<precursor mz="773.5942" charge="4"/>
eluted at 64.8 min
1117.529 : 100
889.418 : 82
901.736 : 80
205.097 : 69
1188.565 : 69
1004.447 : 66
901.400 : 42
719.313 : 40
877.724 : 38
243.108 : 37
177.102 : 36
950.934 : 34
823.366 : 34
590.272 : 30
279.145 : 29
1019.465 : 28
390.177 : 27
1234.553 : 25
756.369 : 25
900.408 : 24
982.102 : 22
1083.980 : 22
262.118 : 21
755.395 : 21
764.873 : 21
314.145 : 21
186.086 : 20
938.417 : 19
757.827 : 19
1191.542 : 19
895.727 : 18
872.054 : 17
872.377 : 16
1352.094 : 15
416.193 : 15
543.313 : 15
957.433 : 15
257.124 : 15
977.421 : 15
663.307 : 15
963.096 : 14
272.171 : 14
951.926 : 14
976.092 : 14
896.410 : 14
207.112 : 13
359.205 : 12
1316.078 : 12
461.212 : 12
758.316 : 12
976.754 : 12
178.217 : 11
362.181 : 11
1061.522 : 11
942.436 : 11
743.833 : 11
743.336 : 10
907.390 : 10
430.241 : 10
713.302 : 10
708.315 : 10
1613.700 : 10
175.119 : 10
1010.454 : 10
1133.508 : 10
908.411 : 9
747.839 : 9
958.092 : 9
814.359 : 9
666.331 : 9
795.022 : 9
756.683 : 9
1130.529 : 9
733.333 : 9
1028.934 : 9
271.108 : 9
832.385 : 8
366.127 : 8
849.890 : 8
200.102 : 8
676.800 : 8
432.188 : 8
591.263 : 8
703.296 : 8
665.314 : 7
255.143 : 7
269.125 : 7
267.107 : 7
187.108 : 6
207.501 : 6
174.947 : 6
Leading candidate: FGGQAYSDVEHTSVQC(cam)HALDGIEC(cam)ASPR [almost certain]
Mods: carbamidomethylation on C16 and carbamidomethylation on C24
Calculated monoisotopic mass: 3090.3560 Da
Error: -2.7 ppm
Intensity explained: 67%
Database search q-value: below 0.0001
Organism: Homo sapiens
Precursor neutral mass: 3090.348 Da
Order taken from the database: S7-D8, S13-V14, C16-H17, G21-I22
Fragment annotation:
  175.119 y1
  177.102 a2
  186.086 internal-GQ
  187.108 internal-SV
  200.102 internal-QA
  205.097 b2
  207.112 y4-NH3²⁺
  243.108 internal-GGQ
  255.143 y2-NH3
  257.124 internal-GQA
  262.118 b3
  267.107 internal-EH
  272.171 y2
  314.145 internal-GGQA
  359.205 y3
  362.181 a4
  366.127 internal-YSD
  390.177 b4
  430.241 y4
  461.212 b5
  590.272 y5
  708.315 y25⁴⁺
  719.313 y6
  743.336 y13²⁺
  743.833 y13²⁺ iso1
  823.366 y22³⁺
  877.724 y23³⁺
  889.418 y8
  900.408 y16²⁺
  901.400 y24³⁺
  901.736 y24³⁺ iso1
  907.390 b9-H2O
  950.934 y17²⁺
  963.096 y26³⁺
  982.102 y27³⁺
  1004.447 y9
  1010.454 y18-H2O²⁺
  1019.465 y18²⁺
  1083.980 y19²⁺
  1117.529 y10
  1133.508 y20²⁺
  1188.565 y11
  1234.553 y22²⁺
  1316.078 y23²⁺
  1613.700 y14

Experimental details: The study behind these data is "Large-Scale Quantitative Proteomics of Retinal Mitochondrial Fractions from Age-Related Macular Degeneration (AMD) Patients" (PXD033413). The biological source of the sample is Homo sapiens. The enzyme used for digestion was trypsin. Which instrument? Orbitrap Fusion Lumos.